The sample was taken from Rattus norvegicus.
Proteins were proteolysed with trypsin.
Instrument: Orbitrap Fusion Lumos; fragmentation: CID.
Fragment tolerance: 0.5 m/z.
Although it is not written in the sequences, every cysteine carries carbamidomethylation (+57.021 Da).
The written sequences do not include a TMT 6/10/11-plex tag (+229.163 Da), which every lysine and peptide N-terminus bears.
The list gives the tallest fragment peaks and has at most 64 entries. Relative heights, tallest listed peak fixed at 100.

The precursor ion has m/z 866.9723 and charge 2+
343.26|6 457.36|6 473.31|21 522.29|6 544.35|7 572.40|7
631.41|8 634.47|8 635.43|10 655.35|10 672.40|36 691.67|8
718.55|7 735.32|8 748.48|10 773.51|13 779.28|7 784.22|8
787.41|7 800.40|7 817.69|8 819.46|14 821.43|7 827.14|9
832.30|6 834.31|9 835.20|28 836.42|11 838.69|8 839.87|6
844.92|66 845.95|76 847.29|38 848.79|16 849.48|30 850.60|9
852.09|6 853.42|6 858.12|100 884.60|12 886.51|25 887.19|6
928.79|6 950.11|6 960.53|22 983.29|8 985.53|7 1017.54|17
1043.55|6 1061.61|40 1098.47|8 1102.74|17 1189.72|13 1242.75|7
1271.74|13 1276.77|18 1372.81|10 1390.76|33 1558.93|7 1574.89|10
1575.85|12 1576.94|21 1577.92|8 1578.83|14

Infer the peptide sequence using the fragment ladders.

A precursor at m/z 866.9723 with charge 2+ means a neutral mass of 1731.930 Da.

y ladder, read from the C-terminal end, beginning with water plus a proton (19.018):
y(n) 672.40: +653.38 = residues left unassigned
y(n) 773.51: +101.11 = T
y(n) 886.51: +113.00 = L/I
y(n) 1102.74: +216.23 = a mass that would fit D + T, or E + S
y(n) 1189.72: +86.98 = S
y(n) 1276.77: +87.05 = S
y(n) 1390.76: +113.99 = N
From the last y ion up to MH+: 342.18 = L/I with the terminal +229.16

In the b series, reading runs from the N-terminus and begins at a proton (1.007):
b2 457.36: +456.35 = a mass that would fit A + R, or L/I + N, or Q + V, after taking off the terminal +229.16
b3 544.35: +86.99 = S
b4 631.41: +87.06 = S
b5 718.55: +87.14 = S
b6 847.29: +128.74 = E
b7 960.53: +113.24 = L/I
b8 1061.61: +101.08 = T
b10 1271.74: +210.13 = a mass that would fit L/I + P
b11 1372.81: +101.07 = T
b12 1558.93: +186.12 = W
(MH+ - H2O) less the final b ion: 156.00 = R

What the steps support is LNSSSELT<210.13>TWR; they leave the rest open. Read L as L or I.

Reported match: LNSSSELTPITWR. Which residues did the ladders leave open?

210.13 = PI (calculated 210.137)
The peptide's calculated mass is 1731.936 Da.

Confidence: 99%
Ion assignments:
457.36  b2
544.35  b3
631.41  b4
655.35  y5-NH3
672.40  y5
718.55  b5
773.51  y6
819.46  a6
847.29  b6
858.12  parent-H2O++
886.51  y7
960.53  b7
1043.55  b8-H2O
1061.61  b8
1102.74  y9
1189.72  y10
1271.74  b10
1276.77  y11
1372.81  b11
1390.76  y12
1558.93  b12